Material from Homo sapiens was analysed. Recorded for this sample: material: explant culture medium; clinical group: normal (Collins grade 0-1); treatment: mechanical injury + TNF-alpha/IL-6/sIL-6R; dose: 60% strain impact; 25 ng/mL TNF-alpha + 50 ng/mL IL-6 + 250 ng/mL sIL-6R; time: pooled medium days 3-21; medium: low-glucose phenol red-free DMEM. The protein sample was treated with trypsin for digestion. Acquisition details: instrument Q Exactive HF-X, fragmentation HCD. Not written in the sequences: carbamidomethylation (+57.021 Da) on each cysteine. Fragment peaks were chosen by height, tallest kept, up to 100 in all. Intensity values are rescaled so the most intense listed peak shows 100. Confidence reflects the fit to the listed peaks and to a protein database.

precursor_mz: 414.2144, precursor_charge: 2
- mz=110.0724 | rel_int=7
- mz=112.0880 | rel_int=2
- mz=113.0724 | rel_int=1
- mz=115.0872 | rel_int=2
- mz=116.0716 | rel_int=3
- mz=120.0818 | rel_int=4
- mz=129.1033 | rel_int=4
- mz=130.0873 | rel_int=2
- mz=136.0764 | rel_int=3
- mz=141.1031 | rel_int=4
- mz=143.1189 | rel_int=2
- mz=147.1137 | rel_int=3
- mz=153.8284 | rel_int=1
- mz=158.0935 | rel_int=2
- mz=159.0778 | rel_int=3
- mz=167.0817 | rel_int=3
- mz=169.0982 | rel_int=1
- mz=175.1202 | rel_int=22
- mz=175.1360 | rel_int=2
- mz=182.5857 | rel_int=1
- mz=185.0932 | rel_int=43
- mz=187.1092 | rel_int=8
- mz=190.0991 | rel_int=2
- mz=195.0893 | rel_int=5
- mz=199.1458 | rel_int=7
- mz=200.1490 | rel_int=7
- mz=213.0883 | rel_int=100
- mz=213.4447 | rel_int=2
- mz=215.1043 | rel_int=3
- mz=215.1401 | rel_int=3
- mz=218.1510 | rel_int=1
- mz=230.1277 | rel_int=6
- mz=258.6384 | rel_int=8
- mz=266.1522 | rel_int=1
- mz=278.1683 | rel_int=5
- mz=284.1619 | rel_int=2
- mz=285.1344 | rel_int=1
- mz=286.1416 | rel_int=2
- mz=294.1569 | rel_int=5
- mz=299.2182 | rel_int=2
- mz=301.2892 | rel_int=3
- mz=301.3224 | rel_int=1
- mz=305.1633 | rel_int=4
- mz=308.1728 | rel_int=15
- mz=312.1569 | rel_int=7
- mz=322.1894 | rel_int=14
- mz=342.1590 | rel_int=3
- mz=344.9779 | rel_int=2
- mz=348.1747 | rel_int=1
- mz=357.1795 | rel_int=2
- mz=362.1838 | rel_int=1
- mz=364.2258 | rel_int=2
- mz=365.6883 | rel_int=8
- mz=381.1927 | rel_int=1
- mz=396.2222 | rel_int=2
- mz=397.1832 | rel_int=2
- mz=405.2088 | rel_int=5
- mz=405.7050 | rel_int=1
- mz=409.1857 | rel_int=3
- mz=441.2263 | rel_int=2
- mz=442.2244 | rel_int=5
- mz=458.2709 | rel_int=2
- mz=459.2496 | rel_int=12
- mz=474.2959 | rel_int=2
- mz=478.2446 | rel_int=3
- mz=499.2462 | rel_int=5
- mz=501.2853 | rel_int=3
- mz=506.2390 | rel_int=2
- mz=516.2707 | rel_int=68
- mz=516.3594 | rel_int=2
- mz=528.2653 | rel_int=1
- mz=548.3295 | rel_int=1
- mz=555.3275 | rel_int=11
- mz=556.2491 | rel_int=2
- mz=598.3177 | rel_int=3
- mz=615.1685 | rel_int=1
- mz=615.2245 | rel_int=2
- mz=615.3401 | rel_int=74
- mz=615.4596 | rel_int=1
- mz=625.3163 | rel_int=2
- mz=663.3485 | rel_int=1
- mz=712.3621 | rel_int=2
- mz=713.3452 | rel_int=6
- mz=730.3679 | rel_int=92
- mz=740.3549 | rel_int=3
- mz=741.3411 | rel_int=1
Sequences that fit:
1. PDVGHFR (prob. 99%)
Modified residues: none | Chemical formula: C37H54N12O10 | Calculated monoisotopic mass: 826.4086 Da | Explained intensity: 81% | Bond coverage: 6 of 6 | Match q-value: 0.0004 | Protein: Stromelysin-1 (MMP3, P08254) | Position in protein: 95-101 | Taxon: Homo sapiens | Measured neutral mass: 826.414 Da | Specificity: one end was not made by the enzyme | Residues whose order the peaks leave open: none
What each peak is:
b2: 213.0883
y6: 730.3679
y5: 615.3401
y4: 516.2707
a2: 185.0932
y1: 175.1202
y5²⁺: 308.1728
y2: 322.1894
y3: 459.2496
y4²⁺: 258.6384
y6²⁺: 365.6883
int(DV-CO): 187.1092
imm(H): 110.0724
b3: 312.1569
y6-NH3: 713.3452
int(VGH): 294.1569
y4-NH3: 499.2462
prec-H2O²⁺: 405.2088
y3-NH3: 442.2244
int(GH): 195.0893
y2-NH3: 305.1633
imm(F): 120.0818
y5-NH3: 598.3177
int(DVGH): 409.1857
int(GHF): 342.1590
int(DV): 215.1043
a5: 478.2446
int(VGHF): 441.2263
y6-H2O: 712.3621
b5: 506.2390
imm(R-NH3): 112.0880
a3: 284.1619
y1-NH3: 158.0935
int(HF): 285.1344
prec-NH3²⁺: 405.7050